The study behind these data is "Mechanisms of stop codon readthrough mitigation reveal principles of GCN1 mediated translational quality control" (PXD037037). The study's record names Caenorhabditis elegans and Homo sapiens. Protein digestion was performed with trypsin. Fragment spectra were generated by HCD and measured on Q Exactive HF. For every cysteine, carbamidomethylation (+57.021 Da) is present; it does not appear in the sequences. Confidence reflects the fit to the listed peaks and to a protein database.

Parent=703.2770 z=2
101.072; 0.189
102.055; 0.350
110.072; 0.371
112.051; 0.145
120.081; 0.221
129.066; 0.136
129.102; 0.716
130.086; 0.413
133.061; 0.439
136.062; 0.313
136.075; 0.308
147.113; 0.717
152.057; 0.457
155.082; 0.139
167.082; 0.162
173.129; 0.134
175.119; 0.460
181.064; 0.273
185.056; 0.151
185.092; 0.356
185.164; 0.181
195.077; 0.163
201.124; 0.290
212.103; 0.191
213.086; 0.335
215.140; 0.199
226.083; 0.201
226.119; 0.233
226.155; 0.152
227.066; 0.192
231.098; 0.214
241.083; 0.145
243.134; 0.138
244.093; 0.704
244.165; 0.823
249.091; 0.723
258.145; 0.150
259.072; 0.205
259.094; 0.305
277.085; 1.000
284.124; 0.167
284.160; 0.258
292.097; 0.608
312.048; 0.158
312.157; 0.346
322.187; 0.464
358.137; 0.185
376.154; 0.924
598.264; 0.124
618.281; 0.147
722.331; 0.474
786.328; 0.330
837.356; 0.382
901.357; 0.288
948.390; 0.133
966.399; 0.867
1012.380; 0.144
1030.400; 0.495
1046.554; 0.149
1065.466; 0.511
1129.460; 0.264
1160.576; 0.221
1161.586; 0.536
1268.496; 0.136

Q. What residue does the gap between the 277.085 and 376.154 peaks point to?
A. The difference is 99.069, which corresponds to valine (V), residue mass 99.068.

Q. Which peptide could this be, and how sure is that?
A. M[Oxidation]EVEDGMM[Oxidation]EFR
Match confidence: 90%
Could also be: M[Oxidation]EVEDGM[Oxidation]MEFR - 10%
These differ only in where the modification sits.

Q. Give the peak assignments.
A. immonium E = 102.055 | immonium F = 120.081 | y1 = 175.119 | b2-64 = 213.086 | a2 = 249.091 | b2-18 = 259.072 | b2 = 277.085 | b3-64 = 312.157 | y2 = 322.187 | b3 = 376.154 | y4 = 598.264 | y6-64 = 722.331 | y6 = 786.328 | y7-64 = 837.356 | y7 = 901.357 | y8-64 = 966.399 | y8-18 = 1012.380 | y8 = 1030.400 | y9-64 = 1065.466 | y9 = 1129.460

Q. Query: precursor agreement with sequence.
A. Error +2.5 ppm vs. calculated m/z 703.2753.

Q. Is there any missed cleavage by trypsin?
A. The peptide contains none.